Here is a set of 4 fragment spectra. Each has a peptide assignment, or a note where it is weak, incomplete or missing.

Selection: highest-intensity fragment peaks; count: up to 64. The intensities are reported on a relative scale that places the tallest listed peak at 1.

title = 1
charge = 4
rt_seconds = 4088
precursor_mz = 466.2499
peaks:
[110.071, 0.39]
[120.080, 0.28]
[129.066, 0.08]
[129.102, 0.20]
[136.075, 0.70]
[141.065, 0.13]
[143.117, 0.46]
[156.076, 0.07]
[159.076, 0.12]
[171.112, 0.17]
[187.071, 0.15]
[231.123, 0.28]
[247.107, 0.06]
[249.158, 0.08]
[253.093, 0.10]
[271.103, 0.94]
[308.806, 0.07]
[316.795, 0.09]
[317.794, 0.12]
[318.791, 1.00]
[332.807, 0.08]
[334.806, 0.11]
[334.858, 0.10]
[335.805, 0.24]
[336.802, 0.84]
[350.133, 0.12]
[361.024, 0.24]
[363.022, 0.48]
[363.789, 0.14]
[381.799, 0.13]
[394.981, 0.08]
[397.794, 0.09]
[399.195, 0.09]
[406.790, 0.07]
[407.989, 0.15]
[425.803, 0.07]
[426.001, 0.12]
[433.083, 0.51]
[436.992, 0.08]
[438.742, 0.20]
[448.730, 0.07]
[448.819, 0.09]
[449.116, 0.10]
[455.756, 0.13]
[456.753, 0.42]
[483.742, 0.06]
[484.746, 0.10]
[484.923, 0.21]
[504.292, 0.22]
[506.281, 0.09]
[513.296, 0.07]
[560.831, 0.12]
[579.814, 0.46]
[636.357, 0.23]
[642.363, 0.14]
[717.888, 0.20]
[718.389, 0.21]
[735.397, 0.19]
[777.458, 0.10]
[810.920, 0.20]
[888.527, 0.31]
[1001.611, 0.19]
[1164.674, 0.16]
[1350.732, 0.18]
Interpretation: AGLGEYLFERLTLKHD
ID confidence: 99%
Modifications: none | Intensity explained: 30% | Cleavages seen: 8 of 15 | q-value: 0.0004 | Protein's organism: Homo sapiens
Assignments:
y2+	271.103
y3+	399.195
y8++	506.281
y9++	579.814
y10++	636.357
y11++	717.888
y13++	810.920
b2+	129.066
y2-H2O+	253.093
internal GEY	350.133
imm H	110.071
imm F	120.080
imm Y	136.075
y11++ M+1	718.389

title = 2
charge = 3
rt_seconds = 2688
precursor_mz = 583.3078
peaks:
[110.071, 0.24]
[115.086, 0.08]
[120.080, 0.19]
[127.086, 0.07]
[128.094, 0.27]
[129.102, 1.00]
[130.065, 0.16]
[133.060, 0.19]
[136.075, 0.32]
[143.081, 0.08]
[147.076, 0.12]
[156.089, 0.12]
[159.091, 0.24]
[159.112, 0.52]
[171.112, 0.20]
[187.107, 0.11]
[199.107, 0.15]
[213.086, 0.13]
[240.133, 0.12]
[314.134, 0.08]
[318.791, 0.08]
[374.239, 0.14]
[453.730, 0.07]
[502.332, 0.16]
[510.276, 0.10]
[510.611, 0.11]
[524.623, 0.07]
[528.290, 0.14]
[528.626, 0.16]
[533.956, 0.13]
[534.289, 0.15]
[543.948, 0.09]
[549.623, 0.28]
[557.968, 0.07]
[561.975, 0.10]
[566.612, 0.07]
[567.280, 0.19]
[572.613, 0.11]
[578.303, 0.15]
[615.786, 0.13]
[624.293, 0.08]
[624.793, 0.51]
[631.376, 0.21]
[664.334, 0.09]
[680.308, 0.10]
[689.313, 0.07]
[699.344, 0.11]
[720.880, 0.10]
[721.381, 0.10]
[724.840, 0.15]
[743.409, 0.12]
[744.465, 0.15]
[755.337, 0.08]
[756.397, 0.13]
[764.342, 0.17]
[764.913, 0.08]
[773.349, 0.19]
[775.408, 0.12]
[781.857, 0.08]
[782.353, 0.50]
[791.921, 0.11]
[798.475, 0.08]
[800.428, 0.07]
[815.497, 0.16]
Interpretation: TPDAM(+15.99)KAAMALEKKLN
ID confidence: 55%
Not ruled out: TPDAMKAAM(+15.99)ALEKKLN (prob. 45%)
Protein's organism: Homo sapiens
Assignments for the first candidate:
y1+	133.060
y3+	374.239
y4+	502.332
y5+	631.376
y6+	744.465
y7+	815.497
y14++	775.408
y15+++	549.623
b2+	199.107
b3+	314.134
y7-NH3+	798.475
y14-CH4SO++	743.409
a2+	171.112
precursor-CH4SO+++	561.975

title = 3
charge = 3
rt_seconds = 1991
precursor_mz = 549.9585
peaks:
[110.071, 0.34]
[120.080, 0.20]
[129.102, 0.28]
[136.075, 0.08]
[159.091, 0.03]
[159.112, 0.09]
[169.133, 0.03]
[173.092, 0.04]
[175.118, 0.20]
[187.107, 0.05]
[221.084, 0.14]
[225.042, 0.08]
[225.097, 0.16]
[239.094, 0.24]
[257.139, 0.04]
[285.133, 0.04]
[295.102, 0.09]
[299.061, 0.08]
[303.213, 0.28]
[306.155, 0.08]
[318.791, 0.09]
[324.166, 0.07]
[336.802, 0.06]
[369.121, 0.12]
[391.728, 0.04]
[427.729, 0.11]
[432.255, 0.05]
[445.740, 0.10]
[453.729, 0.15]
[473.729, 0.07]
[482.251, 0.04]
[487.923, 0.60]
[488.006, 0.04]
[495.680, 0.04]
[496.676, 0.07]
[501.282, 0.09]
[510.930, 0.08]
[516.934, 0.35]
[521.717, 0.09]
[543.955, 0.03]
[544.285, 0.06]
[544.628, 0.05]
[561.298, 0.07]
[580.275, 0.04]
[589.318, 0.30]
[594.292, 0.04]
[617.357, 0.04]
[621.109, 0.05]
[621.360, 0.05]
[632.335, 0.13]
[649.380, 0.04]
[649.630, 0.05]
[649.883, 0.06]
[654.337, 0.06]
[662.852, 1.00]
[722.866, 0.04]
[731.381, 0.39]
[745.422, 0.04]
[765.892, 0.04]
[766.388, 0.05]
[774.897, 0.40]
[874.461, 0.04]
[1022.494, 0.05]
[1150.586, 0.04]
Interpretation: VSHFFRELAEEKR
ID confidence: 99%
Modifications: none | Intensity explained: 65% | Cleavages seen: 11 of 12 | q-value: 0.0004 | Protein's organism: Homo sapiens
Assignments:
y1+	175.118
y2+	303.213
y3+	432.255
y4+	561.298
y5+	632.335
y6+	745.422
y7+	874.461
y9++	589.318
y10++	662.852
y11++	731.381
y11+++	487.923
y12++	774.897
y12+++	516.934
b2+	187.107
b3+	324.166
b9++	544.285
y10-NH3++	654.337
y11-NH3++	722.866
y12-H2O++	765.892
y12-NH3++	766.388
b3-H2O+	306.155
a2+	159.112
precursor-H2O+++	543.955
internal SH	225.097
internal HF-CO	257.139
internal HF	285.133
imm H	110.071
imm F	120.080

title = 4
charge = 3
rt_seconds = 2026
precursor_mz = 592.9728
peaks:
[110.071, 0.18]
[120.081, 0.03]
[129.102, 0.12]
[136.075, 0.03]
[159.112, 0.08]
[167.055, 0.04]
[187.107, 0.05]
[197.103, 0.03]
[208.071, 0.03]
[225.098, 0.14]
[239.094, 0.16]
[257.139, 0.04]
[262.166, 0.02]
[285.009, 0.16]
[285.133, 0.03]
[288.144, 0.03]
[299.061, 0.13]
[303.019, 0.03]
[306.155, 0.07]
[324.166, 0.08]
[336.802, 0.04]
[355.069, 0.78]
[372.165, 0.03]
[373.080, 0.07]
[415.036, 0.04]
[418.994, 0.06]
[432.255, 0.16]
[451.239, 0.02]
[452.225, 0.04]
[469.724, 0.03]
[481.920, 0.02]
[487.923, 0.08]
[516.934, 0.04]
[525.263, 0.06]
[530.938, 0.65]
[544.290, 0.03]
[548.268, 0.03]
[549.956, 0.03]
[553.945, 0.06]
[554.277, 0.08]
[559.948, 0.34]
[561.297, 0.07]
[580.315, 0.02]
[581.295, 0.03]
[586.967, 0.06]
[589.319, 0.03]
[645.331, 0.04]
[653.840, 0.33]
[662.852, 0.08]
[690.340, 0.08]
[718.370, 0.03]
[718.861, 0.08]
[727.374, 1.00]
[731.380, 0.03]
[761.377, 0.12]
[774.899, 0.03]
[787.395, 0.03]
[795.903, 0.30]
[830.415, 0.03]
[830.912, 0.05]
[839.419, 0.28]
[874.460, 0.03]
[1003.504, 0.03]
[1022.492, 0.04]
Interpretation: VSHFFRELAEEKRE
ID confidence: 99%
Modifications: none | Intensity explained: 65% | Cleavages seen: 10 of 13 | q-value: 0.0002 | Protein's organism: Homo sapiens
Assignments:
y3+	432.255
y4+	561.297
y5+	690.340
y6+	761.377
y7+	874.460
y8+	1003.504
y10++	653.840
y11++	727.374
y12++	795.903
y12+++	530.938
y13++	839.419
y13+++	559.948
b2+	187.107
b3+	324.166
b7++	452.225
b9++	544.290
y10-NH3++	645.331
y11-H2O++	718.370
y11-NH3++	718.861
y12-NH3++	787.395
y13-H2O++	830.415
y13-NH3++	830.912
b3-H2O+	306.155
a2+	159.112
precursor-H2O+++	586.967
internal SH-CO	197.103
internal SH	225.098
internal HF-CO	257.139
internal HF	285.133
internal SHF	372.165
imm H	110.071
imm F	120.081

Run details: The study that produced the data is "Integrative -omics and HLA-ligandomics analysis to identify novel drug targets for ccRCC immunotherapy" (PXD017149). The sample analysed here came from Homo sapiens. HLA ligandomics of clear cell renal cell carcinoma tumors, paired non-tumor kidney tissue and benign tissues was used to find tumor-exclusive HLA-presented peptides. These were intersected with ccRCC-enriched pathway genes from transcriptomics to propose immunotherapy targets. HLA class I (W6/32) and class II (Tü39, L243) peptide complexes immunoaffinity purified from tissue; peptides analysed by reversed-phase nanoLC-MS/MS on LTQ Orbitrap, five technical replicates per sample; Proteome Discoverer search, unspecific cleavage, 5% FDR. Enzyme: none (no digestion step). Setup: LTQ Orbitrap, HCD.